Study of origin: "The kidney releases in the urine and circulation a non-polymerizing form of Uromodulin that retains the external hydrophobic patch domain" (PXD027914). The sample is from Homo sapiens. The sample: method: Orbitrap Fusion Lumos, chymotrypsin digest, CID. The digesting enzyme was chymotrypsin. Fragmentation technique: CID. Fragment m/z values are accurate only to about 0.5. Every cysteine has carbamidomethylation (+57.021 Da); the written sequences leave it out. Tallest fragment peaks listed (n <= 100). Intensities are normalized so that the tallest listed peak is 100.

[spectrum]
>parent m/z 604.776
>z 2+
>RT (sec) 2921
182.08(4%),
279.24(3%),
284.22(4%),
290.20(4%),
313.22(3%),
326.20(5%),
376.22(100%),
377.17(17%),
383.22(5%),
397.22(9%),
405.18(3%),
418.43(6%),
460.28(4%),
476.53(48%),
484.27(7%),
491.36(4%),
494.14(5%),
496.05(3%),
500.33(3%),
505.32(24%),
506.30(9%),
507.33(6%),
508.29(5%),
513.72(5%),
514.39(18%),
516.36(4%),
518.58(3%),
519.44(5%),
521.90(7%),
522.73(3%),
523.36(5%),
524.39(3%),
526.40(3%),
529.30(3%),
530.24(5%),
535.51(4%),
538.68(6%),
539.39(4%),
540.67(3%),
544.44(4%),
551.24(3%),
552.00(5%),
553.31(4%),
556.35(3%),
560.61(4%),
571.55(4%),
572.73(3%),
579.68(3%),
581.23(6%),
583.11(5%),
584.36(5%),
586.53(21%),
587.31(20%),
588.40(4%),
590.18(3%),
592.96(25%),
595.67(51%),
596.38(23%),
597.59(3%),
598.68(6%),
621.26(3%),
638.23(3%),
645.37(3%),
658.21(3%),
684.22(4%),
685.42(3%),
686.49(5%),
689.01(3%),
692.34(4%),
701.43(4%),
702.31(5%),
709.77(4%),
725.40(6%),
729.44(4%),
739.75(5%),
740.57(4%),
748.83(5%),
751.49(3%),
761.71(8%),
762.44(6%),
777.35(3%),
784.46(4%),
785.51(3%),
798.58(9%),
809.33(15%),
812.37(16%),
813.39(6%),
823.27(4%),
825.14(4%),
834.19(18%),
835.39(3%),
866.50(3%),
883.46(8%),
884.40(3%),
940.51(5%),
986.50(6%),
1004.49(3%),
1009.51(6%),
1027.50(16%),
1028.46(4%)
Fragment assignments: 182.08 [y1 +Y], 326.20 [y3 +GS], 551.24 [y6 +GPA], 638.23 [y7 +S], 725.40 [y8 +S], 284.22 [b3 +DPA], 484.27 [b5 +IS], 883.46 [b10], 940.51 [b11 +G], 1027.50 [b12 +S], 553.31 [b6-H2O], 1009.51 [b12-H2O], 397.22 [y4 or b4], 812.37 [y9 or b9], 595.67 [precursor-H2O++], 884.40 [b10 M+1], 1028.46 [b12 M+1]
What it could be: {"DPAISSSGPAGSY": "high, 99%"}
Theoretical neutral mass: 1207.5357 Da
Explained intensity: 20%
Cleavages seen: 7 of 12
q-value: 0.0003
From protein: Lysosomal alpha-glucosidase (GAA, P10253)
Species: Homo sapiens
Measured neutral mass: 1207.537 Da
Order not fixed by the main ion series: D1-A3, I4-S5, G8-A10